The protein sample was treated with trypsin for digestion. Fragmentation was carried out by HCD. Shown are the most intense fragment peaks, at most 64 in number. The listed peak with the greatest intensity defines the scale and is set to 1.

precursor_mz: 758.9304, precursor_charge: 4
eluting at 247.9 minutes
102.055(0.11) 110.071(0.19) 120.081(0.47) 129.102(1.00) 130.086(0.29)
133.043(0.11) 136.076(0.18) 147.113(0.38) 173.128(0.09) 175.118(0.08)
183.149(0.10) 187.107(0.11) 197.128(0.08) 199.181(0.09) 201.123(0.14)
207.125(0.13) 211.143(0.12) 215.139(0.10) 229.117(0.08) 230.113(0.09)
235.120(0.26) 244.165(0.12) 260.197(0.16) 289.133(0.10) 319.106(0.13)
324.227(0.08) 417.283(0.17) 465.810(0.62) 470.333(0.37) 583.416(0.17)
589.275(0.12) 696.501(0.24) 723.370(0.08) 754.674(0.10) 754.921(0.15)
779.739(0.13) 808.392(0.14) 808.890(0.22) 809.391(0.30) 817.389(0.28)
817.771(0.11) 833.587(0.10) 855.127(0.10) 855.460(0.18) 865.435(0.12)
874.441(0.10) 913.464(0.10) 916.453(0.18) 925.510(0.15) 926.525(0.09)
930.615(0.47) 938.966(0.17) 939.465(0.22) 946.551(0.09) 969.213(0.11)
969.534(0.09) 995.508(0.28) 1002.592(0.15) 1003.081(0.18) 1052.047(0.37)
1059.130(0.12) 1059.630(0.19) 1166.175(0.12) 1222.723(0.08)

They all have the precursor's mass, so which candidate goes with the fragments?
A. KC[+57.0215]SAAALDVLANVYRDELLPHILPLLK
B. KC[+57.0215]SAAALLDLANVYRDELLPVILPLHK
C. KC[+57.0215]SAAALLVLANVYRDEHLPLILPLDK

It's A: KC[+57.0215]SAAALDVLANVYRDELLPHILPLLK.

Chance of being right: 0.99
Explained peaks: 102.055 immonium E; 110.071 immonium H; 129.102 y1-H2O; 130.086 y1-NH3; 133.043 immonium C(cam); 136.076 immonium Y; 147.113 y1; 183.149 internal-LP-CO; 201.123 internal-LD-CO; 207.125 internal-PH-CO; 211.143 internal-LP; 229.117 internal-LD; 230.113 internal-SAA; 235.120 internal-PH; 260.197 y2; 289.133 b2; 319.106 internal-C[+57.0215]SA; 324.227 internal-LLP; 417.283 y7 2+; 465.810 y8 2+; 470.333 y4; 583.416 y5; 589.275 b6; 696.501 y6; 754.674 prec-NH3 4+; 754.921 prec-NH3 4+ iso1; 779.739 b21 3+; 817.389 b8; 855.127 b23 3+; 855.460 b23 3+ iso1; 865.435 b16-H2O 2+; 874.441 b16 2+; 916.453 b9; 930.615 y8; 938.966 b17 2+; 939.465 b17 2+ iso1; 995.508 b18 2+; 1002.592 y17 2+; 1052.047 b19 2+; 1059.130 y18 2+; 1059.630 y18 2+ iso1; 1166.175 y20 2+; 1222.723 y21 2+